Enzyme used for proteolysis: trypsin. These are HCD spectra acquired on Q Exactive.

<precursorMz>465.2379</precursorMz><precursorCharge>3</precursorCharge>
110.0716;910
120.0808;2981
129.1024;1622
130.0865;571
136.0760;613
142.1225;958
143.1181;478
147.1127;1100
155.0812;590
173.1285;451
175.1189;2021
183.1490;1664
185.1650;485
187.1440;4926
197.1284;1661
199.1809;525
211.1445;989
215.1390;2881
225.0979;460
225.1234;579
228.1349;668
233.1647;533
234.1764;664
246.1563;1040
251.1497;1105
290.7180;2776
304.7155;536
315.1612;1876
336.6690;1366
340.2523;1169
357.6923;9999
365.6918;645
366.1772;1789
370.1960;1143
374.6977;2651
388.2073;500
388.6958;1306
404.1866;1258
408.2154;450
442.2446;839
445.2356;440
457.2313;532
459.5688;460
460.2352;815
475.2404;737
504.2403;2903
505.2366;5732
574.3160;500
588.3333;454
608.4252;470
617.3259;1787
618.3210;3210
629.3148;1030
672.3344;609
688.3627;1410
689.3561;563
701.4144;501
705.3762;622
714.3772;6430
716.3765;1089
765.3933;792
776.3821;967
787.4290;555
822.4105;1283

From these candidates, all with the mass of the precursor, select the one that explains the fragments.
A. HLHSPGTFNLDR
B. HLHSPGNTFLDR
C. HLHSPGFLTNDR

Option C: HLHSPGFLTNDR. The b and y ion matches total 10 for A, 9 for B and 15 for C.

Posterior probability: 0.99
Peak annotations: 505.2366 = y4, 618.3210 = y5, 120.0808 = immonium F, 175.1189 = y1, 315.1612 = b6++, 388.6958 = b7++, 822.4105 = y7, 404.1866 = y3, 370.1960 = b3-H2O, 251.1497 = b2, 629.3148 = b6, 776.3821 = b7, 110.0716 = immonium H, 460.2352 = y8++, 765.3933 = y6, 475.2404 = b4, 457.2313 = b4-H2O, 388.2073 = b3, 445.2356 = b8++